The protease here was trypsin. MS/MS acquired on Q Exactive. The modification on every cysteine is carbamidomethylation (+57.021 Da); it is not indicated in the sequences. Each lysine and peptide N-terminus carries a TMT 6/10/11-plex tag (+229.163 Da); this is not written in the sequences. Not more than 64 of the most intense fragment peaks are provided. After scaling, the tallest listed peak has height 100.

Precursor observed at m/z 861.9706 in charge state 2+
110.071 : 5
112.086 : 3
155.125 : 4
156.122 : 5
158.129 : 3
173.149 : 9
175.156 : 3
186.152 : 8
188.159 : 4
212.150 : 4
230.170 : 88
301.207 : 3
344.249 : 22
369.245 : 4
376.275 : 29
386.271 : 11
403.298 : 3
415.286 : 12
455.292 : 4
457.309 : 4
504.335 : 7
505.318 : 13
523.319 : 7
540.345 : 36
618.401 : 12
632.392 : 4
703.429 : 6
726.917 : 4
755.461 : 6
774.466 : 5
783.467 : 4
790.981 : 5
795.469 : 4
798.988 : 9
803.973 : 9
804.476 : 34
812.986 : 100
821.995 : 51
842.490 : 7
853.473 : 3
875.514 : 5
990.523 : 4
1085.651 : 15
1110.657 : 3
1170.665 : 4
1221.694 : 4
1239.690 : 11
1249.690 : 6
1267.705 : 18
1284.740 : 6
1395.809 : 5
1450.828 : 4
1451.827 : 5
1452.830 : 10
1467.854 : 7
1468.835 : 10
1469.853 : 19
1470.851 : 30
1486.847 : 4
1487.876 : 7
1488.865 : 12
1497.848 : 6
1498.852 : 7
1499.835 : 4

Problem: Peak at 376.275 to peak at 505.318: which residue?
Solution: A gap of 129.043 fits glutamate (E), residue mass 129.043.

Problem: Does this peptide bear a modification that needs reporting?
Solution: Yes. To report: phosphorylation on S2.

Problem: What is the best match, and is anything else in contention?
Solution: {"RS[+79.9663]LTNSHLEK": "strong, 90%", "RSLT[+79.9663]NSHLEK": "very weak, 5%"}
The site of the modification is ambiguous.

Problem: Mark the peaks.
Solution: y1 (376.275), y2 (505.318), y3 (618.401), y4 (755.461), y5 (842.490), y8 (1170.665), b1 (386.271), y9-H3PO4 (1239.690), b2-H3PO4 (455.292), b5-H3PO4 (783.467), b9-H3PO4 (1249.690), parent-H3PO4²⁺ (812.986), Imm-H (110.071), Imm-R-NH3 (112.086), cleaved tag (230.170)

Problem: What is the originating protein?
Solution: Sodium-coupled neutral amino acid symporter 1 (SLC38A1, Q9H2H9), residues 51 to 60.

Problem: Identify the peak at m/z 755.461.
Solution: Peak at m/z 755.461, assigned y4: the last 4 residues (HLEK), charge 1+.

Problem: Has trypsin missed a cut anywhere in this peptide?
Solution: Yes: after R1 (1 in all).

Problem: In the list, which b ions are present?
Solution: b1.